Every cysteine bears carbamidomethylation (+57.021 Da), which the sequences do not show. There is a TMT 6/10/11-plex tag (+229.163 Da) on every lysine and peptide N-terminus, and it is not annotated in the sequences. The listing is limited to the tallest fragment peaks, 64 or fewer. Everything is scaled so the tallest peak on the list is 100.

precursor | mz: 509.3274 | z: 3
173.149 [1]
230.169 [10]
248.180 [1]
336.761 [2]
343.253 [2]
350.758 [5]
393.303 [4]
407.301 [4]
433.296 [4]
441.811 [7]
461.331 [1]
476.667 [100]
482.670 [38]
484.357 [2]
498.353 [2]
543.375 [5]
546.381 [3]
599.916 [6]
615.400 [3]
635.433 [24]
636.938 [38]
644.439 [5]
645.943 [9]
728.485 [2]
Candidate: LKIS[Phospho]LGK (95%)
Theoretical neutral mass: 1524.9613 Da
Intensity explained: 53%
Backbone bonds with an ion: 5 of 6
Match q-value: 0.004
Order not shown by the fragments: G6-K7
Annotation:
230.17	cleaved tag
343.25	b1+
350.76	b2++
407.30	b3++
433.30	y2+
441.81	b4-H3PO4++
476.67	precursor-H3PO4+++
498.35	b5-H3PO4++
543.38	y6-H3PO4++
546.38	y3+
615.40	y4-H3PO4+
728.49	y5-H3PO4+

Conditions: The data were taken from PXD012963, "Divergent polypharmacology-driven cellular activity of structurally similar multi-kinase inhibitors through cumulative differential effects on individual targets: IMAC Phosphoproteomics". Source species: Homo sapiens. Proteolytic enzyme: trypsin. Measured on Q Exactive.